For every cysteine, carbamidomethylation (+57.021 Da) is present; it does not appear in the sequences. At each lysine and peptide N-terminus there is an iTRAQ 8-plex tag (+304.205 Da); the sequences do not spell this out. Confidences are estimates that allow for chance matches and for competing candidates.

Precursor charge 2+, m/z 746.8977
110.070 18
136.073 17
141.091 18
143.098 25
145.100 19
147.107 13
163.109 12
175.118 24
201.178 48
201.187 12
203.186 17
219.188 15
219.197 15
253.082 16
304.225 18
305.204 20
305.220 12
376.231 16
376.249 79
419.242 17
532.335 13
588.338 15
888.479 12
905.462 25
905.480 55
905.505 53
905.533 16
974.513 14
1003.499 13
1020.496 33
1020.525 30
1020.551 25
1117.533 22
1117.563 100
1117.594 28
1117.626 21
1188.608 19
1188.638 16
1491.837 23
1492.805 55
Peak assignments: 175.118 (y1 +R); 905.480 (y8); 1020.525 (y9 +N[Deamidated]); 1117.563 (y10 +P); 376.249 (b1 +A); 588.338 (b3 +PN[Deamidated]); 1003.499 (y9-17); 1492.805 (precursor)
Proposed peptide: APN[Deamidated]NFGEIIGR, possible, 45%
Neutral mass: 1491.781 Da

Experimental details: Sample species: Arachis hypogaea. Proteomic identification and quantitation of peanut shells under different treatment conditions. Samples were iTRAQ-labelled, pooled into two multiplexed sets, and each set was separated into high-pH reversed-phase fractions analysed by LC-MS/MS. Recorded for this sample: run type: fraction series; material: shell; extract: high-pH reversed-phase peptide fraction; itraq channels: mixed treatment conditions. Protease used: trypsin. Instrument for these spectra: TripleTOF 5600.